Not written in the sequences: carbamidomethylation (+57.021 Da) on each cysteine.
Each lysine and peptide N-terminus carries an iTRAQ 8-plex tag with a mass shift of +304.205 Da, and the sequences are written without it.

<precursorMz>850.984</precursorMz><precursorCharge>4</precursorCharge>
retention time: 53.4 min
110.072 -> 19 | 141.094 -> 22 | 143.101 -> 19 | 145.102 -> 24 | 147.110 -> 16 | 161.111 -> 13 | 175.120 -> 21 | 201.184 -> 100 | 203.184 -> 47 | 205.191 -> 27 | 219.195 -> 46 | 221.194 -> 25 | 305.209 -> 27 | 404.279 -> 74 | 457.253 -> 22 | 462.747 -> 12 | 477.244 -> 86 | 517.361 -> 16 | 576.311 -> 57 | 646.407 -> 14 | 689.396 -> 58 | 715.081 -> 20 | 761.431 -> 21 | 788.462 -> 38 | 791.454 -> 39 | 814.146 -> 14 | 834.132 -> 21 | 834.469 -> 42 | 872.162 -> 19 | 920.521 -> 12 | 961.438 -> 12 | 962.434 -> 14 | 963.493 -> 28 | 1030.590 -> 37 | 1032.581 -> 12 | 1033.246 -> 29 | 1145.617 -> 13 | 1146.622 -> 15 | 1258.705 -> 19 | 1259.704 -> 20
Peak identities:
| m/z | ion |
|---|---|
| 175.12 | y1 |
| 477.24 | y5 |
| 576.31 | y6 |
| 689.40 | y7 |
| 788.46 | y8 |
| 1030.59 | y10 |
| 1145.62 | y11 |
| 1258.71 | y12 |
| 404.28 | b1 |
| 517.36 | b2 |
| 646.41 | b3 |
| 761.43 | b4 |
| 963.49 | b6 |
| 715.08 | b11+++ |
| 834.13 | b14+++ |
| 305.21 | whole tag |
| 834.47 | b14+++ M+1 |
| 1146.62 | y11 M+1 |
| 1259.70 | y12 M+1 |
Putative peptide: VLEDSDLKKSDIDEIVLVGGSTR (prob. 0.99)
Monoisotopic mass: 3399.9229 Da | Intensity explained: 54% | Cleavages seen: 14 of 22 | Source protein: Endoplasmic reticulum chaperone BiP (Hspa5, P06761) | Residues: 345-367

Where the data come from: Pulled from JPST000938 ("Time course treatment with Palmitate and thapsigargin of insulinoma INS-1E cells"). The biological material was derived from Rattus rattus. Sample details: material: INS-1E insulinoma cells; strain: INS-1E. Protease used: trypsin. Run on LTQ Orbitrap Velos, fragmented with HCD.